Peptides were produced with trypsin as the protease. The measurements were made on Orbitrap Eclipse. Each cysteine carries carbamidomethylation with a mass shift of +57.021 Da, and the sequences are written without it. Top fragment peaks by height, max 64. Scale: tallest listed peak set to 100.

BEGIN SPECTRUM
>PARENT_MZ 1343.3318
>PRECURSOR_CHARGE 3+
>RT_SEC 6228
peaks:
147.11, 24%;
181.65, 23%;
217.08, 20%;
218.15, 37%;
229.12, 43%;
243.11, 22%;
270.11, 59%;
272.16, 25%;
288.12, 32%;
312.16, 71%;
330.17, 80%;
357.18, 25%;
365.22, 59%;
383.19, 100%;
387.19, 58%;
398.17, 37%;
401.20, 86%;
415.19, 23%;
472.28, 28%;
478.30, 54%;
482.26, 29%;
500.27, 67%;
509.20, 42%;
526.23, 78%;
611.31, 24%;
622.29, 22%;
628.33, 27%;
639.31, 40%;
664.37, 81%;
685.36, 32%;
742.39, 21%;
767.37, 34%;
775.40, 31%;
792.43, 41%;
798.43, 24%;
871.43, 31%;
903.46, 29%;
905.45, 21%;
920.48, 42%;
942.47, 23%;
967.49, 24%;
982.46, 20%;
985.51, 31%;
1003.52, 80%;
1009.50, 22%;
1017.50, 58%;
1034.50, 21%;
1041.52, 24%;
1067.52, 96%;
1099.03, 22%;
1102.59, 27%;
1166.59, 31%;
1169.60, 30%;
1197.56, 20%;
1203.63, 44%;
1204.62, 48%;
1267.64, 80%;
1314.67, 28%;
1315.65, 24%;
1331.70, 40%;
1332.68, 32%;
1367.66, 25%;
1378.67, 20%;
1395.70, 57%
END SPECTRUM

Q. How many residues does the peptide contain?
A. 36 residues in total.

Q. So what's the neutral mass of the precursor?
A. 4026.974 Da. Working: subtract the proton mass 1.00728 from the m/z, then multiply by 3.

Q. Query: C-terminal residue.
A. Lysine (K)

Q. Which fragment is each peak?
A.
mz,ion
147.11,y1
217.08,internal DT
218.15,y2
229.12,b2
243.11,internal NQ
270.11,internal DTA-H2O
272.16,internal TAV
288.12,internal DTA
312.16,b3-H2O
330.17,b3
357.18,internal GIEG
365.22,y3
383.19,b4-H2O
387.19,internal DTAV
398.17,internal PGEN
401.20,b4
472.28,a5
478.30,y4
482.26,b5-H2O
500.27,b5
526.23,internal PGENQ
628.33,b6
639.31,internal PGENQI
664.37,y6
685.36,b7
775.40,y7-NH3
792.43,y7
798.43,b8
903.46,y8-NH3
920.48,y8
985.51,y18-CH4SO 2+
1003.52,y9-CH4SO
1017.50,y18 2+
1067.52,y9
1099.03,y19 2+
1102.59,y10-CH4SO
1166.59,y10
1203.63,y11-CH4SO
1267.64,y11
1331.70,y12-CH4SO
1378.67,y12-NH3
1395.70,y12

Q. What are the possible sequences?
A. LDTAVQGIEGTYIHAVYYPGENQIQTVM[Oxidation]QQGELFAK
Estimated confidence: 99%

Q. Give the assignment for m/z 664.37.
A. It is y6 at m/z 664.37: the last 6 residues (GELFAK), charge 1+.

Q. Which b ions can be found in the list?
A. b2, b3, b4, b5, b6, b7 and b8.

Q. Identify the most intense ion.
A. The signal at m/z 383.19 corresponds to b4-H2O, namely the first 4 residues (LDTA), charge 1+ after loss of water.